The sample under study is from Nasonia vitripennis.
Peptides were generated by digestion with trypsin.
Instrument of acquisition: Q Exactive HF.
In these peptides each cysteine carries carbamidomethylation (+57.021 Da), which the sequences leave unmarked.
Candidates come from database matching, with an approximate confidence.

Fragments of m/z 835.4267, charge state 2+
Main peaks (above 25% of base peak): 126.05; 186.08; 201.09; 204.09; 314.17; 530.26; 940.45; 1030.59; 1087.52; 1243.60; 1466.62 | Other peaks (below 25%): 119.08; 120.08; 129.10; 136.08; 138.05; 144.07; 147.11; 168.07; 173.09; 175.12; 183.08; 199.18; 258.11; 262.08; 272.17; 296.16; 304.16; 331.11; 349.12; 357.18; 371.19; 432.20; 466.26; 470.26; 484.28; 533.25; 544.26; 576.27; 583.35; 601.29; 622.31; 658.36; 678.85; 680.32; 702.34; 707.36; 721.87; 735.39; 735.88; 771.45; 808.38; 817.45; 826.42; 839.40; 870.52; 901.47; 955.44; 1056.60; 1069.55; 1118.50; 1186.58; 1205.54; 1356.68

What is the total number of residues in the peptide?
It has 15 residues.

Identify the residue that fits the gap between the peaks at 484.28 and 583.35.
The match is valine (V): gap 99.07, residue mass 99.07.

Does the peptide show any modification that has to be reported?
None.

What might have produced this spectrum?
EALIGVFTHTAPEER
Assignment confidence: fairly confident

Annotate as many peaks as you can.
[(120.08, "imm F"), (173.09, "a2"), (175.12, "y1"), (183.08, "b2-H2O"), (201.09, "b2"), (296.16, "b3-H2O"), (304.16, "y2"), (314.17, "b3"), (466.26, "b5-H2O"), (484.28, "b5"), (530.26, "y4"), (544.26, "y9^2+"), (583.35, "b6"), (601.29, "y5"), (622.31, "y11^2+"), (678.85, "y12^2+"), (702.34, "y6"), (735.39, "y13^2+"), (826.42, "parent-H2O^2+"), (839.40, "y7"), (940.45, "y8"), (1069.55, "b10"), (1087.52, "y9"), (1186.58, "y10"), (1243.60, "y11"), (1356.68, "y12")]

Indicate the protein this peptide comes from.
Protein transport protein Sec31A (A0A7M7PZU5), residues 646 to 660 (other genes whose proteins hold it: 4).

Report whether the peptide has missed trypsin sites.
There are none.